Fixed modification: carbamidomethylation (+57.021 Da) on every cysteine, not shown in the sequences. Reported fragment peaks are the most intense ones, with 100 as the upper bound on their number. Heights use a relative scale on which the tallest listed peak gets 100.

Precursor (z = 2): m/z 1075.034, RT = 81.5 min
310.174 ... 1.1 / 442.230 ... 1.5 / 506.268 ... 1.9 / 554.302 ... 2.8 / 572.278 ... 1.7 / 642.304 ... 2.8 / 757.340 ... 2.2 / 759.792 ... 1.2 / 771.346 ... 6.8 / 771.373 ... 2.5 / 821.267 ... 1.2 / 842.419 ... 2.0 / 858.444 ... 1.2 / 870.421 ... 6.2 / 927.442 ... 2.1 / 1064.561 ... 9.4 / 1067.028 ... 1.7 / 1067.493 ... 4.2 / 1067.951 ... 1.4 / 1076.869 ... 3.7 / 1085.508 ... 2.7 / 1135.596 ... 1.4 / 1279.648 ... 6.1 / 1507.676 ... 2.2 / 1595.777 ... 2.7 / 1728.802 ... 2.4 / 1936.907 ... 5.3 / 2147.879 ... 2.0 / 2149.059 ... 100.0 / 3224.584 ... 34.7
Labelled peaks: {"y2": 310.174, "b5": 442.230, "y4": 554.302, "b7": 642.304, "b8": 771.346, "a9": 842.419, "b9": 870.421, "b10": 927.442, "y8": 1064.561, "b12-H2O": 1067.493, "b12": 1085.508, "y9": 1135.596, "y11": 1279.648, "b16": 1595.777, "y18": 1936.907, "parent": 2149.059}
Proposed peptide: IVGGDEAEVGSAPWQVMLYK [near certain, 99%]
PTMs: none | Elemental formula: C97H149N23O30S | Theoretical neutral mass: 2148.0561 Da | Explained intensity: 72% | Backbone bonds with an ion: 10 of 19 | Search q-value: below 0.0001 | Order taken from the database: I1-V2, G3-D5, E6-A7, P13-V16, M17-L18, Y19-K20

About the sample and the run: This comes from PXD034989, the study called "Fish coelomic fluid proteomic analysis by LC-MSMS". Digestion protease: trypsin. Data were collected on timsTOF Pro.